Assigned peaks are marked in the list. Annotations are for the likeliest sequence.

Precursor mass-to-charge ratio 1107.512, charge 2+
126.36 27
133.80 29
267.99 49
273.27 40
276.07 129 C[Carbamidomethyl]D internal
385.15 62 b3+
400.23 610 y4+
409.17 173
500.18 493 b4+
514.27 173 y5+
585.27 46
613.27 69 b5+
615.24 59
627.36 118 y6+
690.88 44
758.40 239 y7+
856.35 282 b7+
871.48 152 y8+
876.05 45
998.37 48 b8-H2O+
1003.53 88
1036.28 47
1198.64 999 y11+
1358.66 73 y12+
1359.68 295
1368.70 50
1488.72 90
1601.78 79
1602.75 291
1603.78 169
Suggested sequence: [Gln->pyro-Glu]-QIC[Carbamidomethyl]DINEC[Carbamidomethyl]PVMLMLNPAGR
Probability correct: 99%
Mods: cyclisation to pyroglutamate on the N-terminus, carbamidomethylation on C3 and carbamidomethylation on C8 | Molecular formula: C92H152N26O29S4 | Monoisotopic mass: 2213.0101 Da | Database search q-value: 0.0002 | Taxon: Trichoplusia ni | Measured neutral mass: 2213.009 Da | Residues whose order the peaks leave open: Q1-C3, N6-E7, P9-M11, P16-R19

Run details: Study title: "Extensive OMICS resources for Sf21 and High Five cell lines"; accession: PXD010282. Species listed for the study: Spodoptera frugiperda and Trichoplusia ni. Proteins were cut into peptides with trypsin. Note that fragments of known charge are reported as if singly charged.